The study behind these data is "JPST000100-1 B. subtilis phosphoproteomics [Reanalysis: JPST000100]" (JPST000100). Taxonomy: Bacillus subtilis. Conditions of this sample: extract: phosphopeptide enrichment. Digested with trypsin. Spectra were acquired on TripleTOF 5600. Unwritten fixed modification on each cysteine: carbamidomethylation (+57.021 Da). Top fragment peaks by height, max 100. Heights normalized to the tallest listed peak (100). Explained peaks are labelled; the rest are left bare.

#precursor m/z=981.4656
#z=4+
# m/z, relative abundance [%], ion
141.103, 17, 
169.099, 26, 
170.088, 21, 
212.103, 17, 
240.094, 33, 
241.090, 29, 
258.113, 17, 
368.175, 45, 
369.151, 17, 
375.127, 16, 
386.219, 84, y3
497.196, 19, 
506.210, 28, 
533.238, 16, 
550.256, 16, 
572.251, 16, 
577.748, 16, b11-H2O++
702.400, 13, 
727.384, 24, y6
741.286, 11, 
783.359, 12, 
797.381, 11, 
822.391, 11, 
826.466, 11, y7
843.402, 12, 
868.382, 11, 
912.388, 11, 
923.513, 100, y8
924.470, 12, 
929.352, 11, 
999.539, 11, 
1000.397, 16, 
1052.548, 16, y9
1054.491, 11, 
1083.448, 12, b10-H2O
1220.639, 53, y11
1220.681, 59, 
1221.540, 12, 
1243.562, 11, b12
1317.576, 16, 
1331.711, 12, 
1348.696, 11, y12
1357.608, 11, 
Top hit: EDSPNKEEATAAAASSSQSTVQQQEQPAEPVQNVPNR
ID confidence: possible
Other contenders: nothing close
Measured neutral mass: 3921.833 Da